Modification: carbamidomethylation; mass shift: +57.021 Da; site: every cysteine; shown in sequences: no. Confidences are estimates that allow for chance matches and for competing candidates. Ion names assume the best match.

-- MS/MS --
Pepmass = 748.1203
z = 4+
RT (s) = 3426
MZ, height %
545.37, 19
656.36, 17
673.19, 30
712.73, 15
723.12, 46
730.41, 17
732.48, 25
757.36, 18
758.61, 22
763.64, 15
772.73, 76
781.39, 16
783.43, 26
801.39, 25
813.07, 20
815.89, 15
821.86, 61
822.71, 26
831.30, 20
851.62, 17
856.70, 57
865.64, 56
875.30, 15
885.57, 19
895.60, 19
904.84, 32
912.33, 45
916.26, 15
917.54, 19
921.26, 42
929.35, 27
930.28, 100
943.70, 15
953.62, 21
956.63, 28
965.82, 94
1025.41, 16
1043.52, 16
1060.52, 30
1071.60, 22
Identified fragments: 545.37 -> y4; 673.19 -> y5 +Q; 801.39 -> y6 +Q; 929.35 -> y7 +Q; 1060.52 -> y8 +M; 757.36 -> b7; 723.12 -> b13++; 772.73 -> b14++ +V; 821.86 -> b15++ +V; 865.64 -> b16++ +S; 930.28 -> b17++ +E; 965.82 -> b18++ +A; 904.84 -> b24+++; 656.36 -> y5-NH3; 763.64 -> b14-H2O++; 856.70 -> b16-H2O++; 921.26 -> b17-H2O++; 1043.52 -> y8-NH3 or y18-H2O++
What it could be:
* TVTIKTIETRDGEVVSEAMQQQHEM[+15.9949]L	98%
Modified residues: oxidation on M25
Precursor error: -0.4 ppm
Share of listed intensity explained: 63%
Bond coverage: 12 of 25
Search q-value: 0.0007
Protein: Desmin (DES, A0A6J0THG0)
Location: 437-462
Observed mass: 2988.452 Da
Stretches of unproven order: T1-I7, E8-E13, H23-E24, M25-L26

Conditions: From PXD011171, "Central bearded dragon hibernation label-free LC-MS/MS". The origin of the sample is Pogona vitticeps. The protease used was trypsin. Analysis was carried out on Orbitrap Fusion Lumos. Fragment masses are of low resolution, good to about 0.5 m/z.